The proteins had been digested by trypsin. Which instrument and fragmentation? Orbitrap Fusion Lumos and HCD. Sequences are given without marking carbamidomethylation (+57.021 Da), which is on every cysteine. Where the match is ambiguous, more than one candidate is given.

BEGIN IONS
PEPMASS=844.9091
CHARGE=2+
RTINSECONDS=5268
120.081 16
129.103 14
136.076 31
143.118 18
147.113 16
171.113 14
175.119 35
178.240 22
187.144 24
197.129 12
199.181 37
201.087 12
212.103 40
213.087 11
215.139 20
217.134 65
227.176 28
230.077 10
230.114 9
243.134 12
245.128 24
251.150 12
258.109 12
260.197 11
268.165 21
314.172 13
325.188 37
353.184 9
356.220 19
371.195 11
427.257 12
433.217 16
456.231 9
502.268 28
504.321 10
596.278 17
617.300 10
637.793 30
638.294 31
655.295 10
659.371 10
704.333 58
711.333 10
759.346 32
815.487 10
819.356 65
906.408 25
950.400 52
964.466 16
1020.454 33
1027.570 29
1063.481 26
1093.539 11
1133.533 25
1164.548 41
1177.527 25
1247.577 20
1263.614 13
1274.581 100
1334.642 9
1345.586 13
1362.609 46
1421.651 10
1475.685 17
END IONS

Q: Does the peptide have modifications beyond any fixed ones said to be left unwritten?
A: Yes. Reportable: deamidation on N9.

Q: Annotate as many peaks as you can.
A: y1 175.12 | y4 502.27 | y5 617.30 | y6 704.33 | y7 819.36 | y8 950.40 | y9 1063.48 | y10 1177.53 | y11 1274.58 | y11++ 637.79 | y12 1421.65 | y12++ 711.33 | b2 171.11 | b3 268.17 | a2 143.12 | int. PNL 325.19 | int. PNLM 456.23 | imm(F) 120.08 | y11++ M+1 638.29

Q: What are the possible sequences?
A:
1) GLPFPNLMN[Deamidated]SDQQAR: almost certain

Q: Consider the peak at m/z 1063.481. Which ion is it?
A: Peak at m/z 1063.481, assigned y9: the last 9 residues (LMNSDQQAR), charge 1+.

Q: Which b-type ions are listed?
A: b2 and b3.